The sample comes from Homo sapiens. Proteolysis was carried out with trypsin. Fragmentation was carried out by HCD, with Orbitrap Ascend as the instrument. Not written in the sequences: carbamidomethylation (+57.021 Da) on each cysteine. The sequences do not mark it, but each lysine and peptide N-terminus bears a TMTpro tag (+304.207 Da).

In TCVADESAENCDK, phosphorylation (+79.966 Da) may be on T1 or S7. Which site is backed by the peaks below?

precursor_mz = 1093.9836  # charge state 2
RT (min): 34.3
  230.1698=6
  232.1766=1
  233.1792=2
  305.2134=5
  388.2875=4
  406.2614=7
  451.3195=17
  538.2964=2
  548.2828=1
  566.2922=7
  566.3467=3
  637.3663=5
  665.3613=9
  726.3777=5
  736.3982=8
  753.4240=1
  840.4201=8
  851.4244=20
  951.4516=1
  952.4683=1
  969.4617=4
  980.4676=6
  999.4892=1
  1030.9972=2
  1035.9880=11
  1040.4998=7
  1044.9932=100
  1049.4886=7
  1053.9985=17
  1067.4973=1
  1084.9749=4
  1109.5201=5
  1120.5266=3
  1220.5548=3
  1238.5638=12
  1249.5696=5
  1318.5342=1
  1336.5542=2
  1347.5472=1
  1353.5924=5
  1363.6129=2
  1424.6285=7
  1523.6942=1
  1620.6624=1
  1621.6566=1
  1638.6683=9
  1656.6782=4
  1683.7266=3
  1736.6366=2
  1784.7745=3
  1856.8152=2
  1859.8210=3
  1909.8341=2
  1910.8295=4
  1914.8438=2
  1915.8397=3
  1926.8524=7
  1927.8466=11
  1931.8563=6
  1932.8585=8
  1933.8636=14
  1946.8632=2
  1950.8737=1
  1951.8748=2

It is on S7, making the peptide TCVADES(ph)AENCDK. For b3 at 665.3613, b4 at 736.3982 and b5 at 851.4244, S7 gives a match and placement on T1 gives none.

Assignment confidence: 99%
Fragment annotation:
305.21	cleaved tag
406.26	b1
451.32	y1
538.30	a2
548.28	b2-H2O
566.29	b2
566.35	y2
637.37	a3
665.36	b3
726.38	y3
736.40	b4
840.42	y4
851.42	b5
951.45	y5-H2O
952.47	a6
969.46	y5
980.47	b6
1040.50	y6
1044.99	parent-H3PO4^2
1049.49	b7-H3PO4
1084.97	parent-H2O^2
1109.52	y7-H3PO4
1120.53	b8-H3PO4
1238.56	y8-H3PO4
1249.57	b9-H3PO4
1318.53	y8-H2O
1347.55	b9
1353.59	y9-H3PO4
1363.61	b10-H3PO4
1424.63	y10-H3PO4
1523.69	y11-H3PO4
1638.67	b12-H3PO4
1683.73	y12-H3PO4
1736.64	b12